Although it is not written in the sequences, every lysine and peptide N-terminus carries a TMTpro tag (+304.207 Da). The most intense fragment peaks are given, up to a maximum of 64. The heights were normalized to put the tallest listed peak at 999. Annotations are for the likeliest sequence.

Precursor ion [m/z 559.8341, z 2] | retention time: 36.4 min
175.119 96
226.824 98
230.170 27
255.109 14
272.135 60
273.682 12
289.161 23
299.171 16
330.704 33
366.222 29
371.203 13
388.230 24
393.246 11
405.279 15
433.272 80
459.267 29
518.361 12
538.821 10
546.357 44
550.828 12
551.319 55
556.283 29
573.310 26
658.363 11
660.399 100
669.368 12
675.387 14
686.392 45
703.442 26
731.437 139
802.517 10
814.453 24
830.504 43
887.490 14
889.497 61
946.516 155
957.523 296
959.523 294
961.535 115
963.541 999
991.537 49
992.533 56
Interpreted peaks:
y1	175.119
y2-NH3	272.135
y2	289.161
LNA internal	299.171
y3-NH3	371.203
y3	388.230
a1	405.279
b1	433.272
y4	459.267
a2	518.361
b2	546.357
precursor-H2O++	550.828
precursor-NH3++	551.319
y5-NH3	556.283
y5	573.310
b3	660.399
y6-NH3	669.368
y6	686.392
a4	703.442
b4	731.437
b5	830.504
Proposed peptides:
1. QLNAVNR: very strong
Chemical formula: C41[13C]7H84N14[15N]2O14
Monoisotopic mass: 1117.6528 Da
Matched intensity: 28%
Bonds covered: 6 of 6
Observed mass: 1117.654 Da

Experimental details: Digested with trypsin. Data acquired on Orbitrap Fusion Lumos.